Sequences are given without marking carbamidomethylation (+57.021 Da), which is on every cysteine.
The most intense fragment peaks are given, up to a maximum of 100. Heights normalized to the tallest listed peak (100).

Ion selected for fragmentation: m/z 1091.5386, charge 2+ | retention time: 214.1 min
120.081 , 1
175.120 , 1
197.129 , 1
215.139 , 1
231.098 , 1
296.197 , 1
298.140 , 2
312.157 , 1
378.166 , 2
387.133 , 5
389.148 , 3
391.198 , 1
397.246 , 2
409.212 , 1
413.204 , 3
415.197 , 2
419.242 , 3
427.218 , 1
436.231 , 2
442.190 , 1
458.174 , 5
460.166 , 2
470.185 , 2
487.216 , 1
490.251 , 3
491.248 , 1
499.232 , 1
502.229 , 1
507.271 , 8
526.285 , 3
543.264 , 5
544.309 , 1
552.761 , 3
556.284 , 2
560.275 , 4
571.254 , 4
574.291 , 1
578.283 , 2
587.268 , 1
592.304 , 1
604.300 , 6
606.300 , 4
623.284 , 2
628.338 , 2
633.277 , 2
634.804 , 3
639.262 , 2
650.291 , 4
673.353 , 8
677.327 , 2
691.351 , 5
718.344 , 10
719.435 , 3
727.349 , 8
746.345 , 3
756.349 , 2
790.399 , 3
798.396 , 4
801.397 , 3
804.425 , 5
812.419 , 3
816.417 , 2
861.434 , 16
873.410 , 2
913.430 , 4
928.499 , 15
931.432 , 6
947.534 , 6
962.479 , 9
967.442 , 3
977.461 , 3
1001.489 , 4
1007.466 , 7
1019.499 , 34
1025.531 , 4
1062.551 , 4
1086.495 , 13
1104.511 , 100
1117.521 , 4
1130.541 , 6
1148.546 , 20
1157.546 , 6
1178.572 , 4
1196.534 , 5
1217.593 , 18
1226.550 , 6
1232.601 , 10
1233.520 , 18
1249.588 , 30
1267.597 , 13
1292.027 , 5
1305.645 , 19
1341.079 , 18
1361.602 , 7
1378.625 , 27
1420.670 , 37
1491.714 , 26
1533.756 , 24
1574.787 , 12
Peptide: ITVTEFIETEGTGSLNDVEK
How sure: fairly high
Precursor mass error: -2.9 ppm
Matched intensity: 30%
Bonds covered: 12 of 19
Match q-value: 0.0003
Source protein: Calcium-binding protein TgpCaBP (TGRH88_074190, A0A7J6K452)
Protein positions: 210-229
Ions assigned: 490.251 -> y4, 604.300 -> y5, 804.425 -> y7, 861.434 -> y8, 962.479 -> y9, 1019.499 -> y10, 1148.546 -> y11, 1249.588 -> y12, 1378.625 -> y13, 1491.714 -> y14, 215.139 -> b2, 544.309 -> b5, 587.268 -> y5-NH3, 1001.489 -> y10-H2O, 1130.541 -> y11-H2O, 1361.602 -> y13-NH3, 197.129 -> b2-H2O, 296.197 -> b3-H2O, 397.246 -> b4-H2O, 526.285 -> b5-H2O, 673.353 -> b6-H2O, 378.166 -> internal TEF, 491.248 -> internal TEFI, 120.081 -> Imm-F

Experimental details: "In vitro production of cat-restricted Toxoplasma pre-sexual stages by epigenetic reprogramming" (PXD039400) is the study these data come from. Species listed for the study: Homo sapiens and Toxoplasma gondii RH. The study tests whether the transcription factors AP2XII-1 and AP2XI-2 repress merozoite genes in Toxoplasma tachyzoites. Human fibroblasts were infected with an RH strain in which both factors carry auxin-inducible degrons. The cells were treated with indole-3-acetic acid for 24, 32 or 48 h or mock-treated, and whole-proteome changes were measured in three biological replicates per condition. Protease used: trypsin. Data were collected on Q Exactive HF.